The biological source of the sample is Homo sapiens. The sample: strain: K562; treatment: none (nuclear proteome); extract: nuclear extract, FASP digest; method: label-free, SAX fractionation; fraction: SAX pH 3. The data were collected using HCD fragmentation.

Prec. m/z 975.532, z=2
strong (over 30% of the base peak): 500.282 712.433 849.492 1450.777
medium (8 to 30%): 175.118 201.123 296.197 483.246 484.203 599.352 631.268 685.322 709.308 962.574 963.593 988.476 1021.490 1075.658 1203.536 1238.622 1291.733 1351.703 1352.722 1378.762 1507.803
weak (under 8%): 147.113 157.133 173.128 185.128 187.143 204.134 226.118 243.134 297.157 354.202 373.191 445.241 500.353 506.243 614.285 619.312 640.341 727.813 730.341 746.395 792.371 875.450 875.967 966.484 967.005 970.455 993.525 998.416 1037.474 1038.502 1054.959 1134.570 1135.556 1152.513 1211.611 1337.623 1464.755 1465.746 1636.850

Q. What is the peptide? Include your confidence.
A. LSLEESSELLHLVPVER (prob. 99%)

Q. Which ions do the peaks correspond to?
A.
y4: 500.282
y7: 849.492
b13: 1450.777
y6: 712.433
y5: 599.352
y8: 962.574
y12: 1378.762
y9: 1075.658
y11: 1291.733
y1: 175.118
b12: 1351.703
b11: 1238.622
y13: 1507.803
b2: 201.123
b9: 988.476
b3-H2O: 296.197
a2: 173.128
LE internal: 243.134
y14: 1636.850

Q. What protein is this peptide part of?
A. Small subunit processome component 20 homolog (UTP20, O75691), residues 572 to 588.